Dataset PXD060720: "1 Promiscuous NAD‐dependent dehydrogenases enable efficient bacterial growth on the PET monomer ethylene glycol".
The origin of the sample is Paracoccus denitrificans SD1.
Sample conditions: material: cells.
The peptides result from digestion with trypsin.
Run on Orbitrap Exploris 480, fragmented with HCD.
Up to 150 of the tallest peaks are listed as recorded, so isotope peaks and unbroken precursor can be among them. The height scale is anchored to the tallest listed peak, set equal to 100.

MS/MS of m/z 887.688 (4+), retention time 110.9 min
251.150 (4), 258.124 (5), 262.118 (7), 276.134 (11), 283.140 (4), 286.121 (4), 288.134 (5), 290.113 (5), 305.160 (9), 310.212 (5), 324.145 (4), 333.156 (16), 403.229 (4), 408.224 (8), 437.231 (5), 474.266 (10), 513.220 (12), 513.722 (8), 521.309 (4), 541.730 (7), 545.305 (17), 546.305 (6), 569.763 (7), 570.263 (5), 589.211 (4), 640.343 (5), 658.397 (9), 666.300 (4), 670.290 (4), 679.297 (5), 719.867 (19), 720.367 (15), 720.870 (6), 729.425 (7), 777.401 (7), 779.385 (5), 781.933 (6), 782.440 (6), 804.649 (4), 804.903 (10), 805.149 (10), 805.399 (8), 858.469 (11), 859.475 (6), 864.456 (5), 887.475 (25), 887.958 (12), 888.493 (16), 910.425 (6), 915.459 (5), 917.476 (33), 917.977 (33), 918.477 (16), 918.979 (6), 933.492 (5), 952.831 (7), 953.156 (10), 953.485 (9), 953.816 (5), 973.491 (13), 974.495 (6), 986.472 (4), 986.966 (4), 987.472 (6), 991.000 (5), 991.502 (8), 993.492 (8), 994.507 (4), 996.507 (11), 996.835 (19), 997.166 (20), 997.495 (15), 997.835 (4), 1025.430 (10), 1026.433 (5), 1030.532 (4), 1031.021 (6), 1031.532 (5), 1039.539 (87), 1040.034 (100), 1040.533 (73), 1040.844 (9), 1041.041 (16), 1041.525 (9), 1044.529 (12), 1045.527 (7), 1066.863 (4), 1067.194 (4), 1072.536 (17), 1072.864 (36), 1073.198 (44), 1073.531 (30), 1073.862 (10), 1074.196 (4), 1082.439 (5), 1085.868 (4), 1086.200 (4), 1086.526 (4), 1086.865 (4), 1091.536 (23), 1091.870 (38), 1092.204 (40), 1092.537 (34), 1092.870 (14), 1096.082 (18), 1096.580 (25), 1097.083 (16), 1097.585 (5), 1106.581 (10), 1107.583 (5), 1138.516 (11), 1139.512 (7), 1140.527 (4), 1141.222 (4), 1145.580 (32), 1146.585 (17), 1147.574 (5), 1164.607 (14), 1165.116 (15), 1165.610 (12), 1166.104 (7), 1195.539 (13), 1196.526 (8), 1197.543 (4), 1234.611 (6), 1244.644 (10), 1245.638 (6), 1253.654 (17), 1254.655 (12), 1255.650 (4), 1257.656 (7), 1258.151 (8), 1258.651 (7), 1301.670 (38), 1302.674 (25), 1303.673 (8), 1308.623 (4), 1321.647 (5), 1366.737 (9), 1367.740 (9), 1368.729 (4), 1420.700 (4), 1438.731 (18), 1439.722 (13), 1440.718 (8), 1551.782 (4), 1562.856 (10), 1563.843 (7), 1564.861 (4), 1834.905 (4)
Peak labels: 403.229 -> y3 | 474.266 -> y4 | 545.305 -> y5 | 658.397 -> y6 | 729.425 -> y7 | 858.469 -> y8 | 973.491 -> y9 | 1044.529 -> y10 | 1145.580 -> y11 | 1244.644 -> y12 | 1301.670 -> y13 | 1438.731 -> y14 | 719.867 -> y14++ | 917.476 -> y18++ | 991.000 -> y19++ | 1039.539 -> y20++ | 1096.082 -> y21++ | 1164.607 -> y22++ | 1257.656 -> y23++ | 952.831 -> y26+++ | 996.507 -> y27+++ | 1072.536 -> y29+++ | 1091.536 -> y30+++ | 276.134 -> b3 | 333.156 -> b4 | 679.297 -> b12++ | 1420.700 -> y14-H2O | 1030.532 -> y20-H2O++ | 1031.021 -> y20-NH3++ | 258.124 -> b3-H2O | 670.290 -> b12-H2O++ | 305.160 -> a4 | 251.150 -> HL internal | 262.118 -> GFG internal | 283.140 -> PNA internal | 286.121 -> GPM internal | 324.145 -> WH internal | 437.231 -> IWH internal | 589.211 -> PMMND internal | 640.343 -> PFPNAL internal | 546.305 -> y5 M+1 | 720.367 -> y14++ M+1 | 720.870 -> y14++ M+2 | 859.475 -> y8 M+1 | 917.977 -> y18++ M+1 | 918.477 -> y18++ M+2 | 918.979 -> y18++ M+3 | 974.495 -> y9 M+1 | 991.502 -> y19++ M+1 | 996.835 -> y27+++ M+1 | 997.166 -> y27+++ M+2 | 997.495 -> y27+++ M+3 | 1040.034 -> y20++ M+1 | 1040.533 -> y20++ M+2 | 1041.041 -> y20++ M+3 | 1045.527 -> y10 M+1 | 1072.864 -> y29+++ M+1 | 1073.198 -> y29+++ M+2 | 1073.531 -> y29+++ M+3 | 1091.870 -> y30+++ M+1 | 1092.204 -> y30+++ M+2 | 1092.537 -> y30+++ M+3 | 1096.580 -> y21++ M+1 | 1097.083 -> y21++ M+2 | 1097.585 -> y21++ M+3 | 1146.585 -> y11 M+1 | 1165.116 -> y22++ M+1 | 1165.610 -> y22++ M+2 | 1166.104 -> y22++ M+3 | 1245.638 -> y12 M+1 | 1258.151 -> y23++ M+1 | 1258.651 -> y23++ M+2 | 1302.674 -> y13 M+1 | 1303.673 -> y13 M+2 | 1439.722 -> y14 M+1 | 1440.718 -> y14 M+2
What it could be:
1. AGFGPMMNDIWHLPFPNALHGVTADEALAALDR - high, 99%
Mods: none | Chemical formula: C160H239N43O45S2 | Calculated monoisotopic mass: 3546.7177 Da | Matched intensity: 71% | Bonds covered: 22 of 32 | Source protein: 4-aminobutyrate aminotransferase apoenzyme (Pden_2338, A1B4I5) | Protein positions: 154-186 | Residues whose order the peaks leave open: A1-F3, P5-M6, N8-I10, P16-L19, L31-R33